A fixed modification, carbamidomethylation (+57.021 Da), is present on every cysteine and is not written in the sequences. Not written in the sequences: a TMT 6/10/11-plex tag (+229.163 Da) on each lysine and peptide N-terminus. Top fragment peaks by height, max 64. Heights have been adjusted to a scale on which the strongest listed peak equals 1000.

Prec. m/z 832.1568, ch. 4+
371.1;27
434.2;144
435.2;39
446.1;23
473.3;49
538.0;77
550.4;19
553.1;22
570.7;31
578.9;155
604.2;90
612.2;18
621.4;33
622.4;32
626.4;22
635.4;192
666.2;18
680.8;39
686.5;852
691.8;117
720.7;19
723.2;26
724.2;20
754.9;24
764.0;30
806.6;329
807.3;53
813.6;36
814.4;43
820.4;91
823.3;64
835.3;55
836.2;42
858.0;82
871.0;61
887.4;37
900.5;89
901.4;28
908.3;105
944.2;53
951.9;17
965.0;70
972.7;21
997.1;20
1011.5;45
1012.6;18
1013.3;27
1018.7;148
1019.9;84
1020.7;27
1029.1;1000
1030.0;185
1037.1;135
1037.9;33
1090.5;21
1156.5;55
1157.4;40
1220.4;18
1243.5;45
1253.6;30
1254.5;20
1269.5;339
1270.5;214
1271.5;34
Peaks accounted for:
- 1029.1: y20 2+
- 686.5: y20 3+
- 1269.5: b11
- 806.6: y15 2+
- 1270.5: b11 13C
- 635.4: y5
- 578.9: b10 2+
- 434.2: b2
- 691.8: b12 2+
- 908.3: y27 3+
- 820.4: b15-H2O 2+
- 604.2: b4
- 900.5: y17 2+
- 858.0: b16 2+
- 1156.5: b10
- 1243.5: y11
- 814.4: b6
- 1157.4: b10 13C
- 435.2: b2 13C
Match: GFP(ox)GPP(ox)GP(ox)DGLP(ox)GSMGPP(ox)GTP(ox)SVDHGFLVTR (0.20); or GFP(ox)GP(ox)P(ox)GPDGLP(ox)GSMGPP(ox)GTP(ox)SVDHGFLVTR (0.15)
These differ only in where the modification sits.

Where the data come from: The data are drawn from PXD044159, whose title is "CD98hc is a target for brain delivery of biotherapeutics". The sample was taken from Homo sapiens. Digestion protease: trypsin. Fragment spectra were generated by CID and measured on Orbitrap Fusion. Fragment tolerance: 0.5 m/z.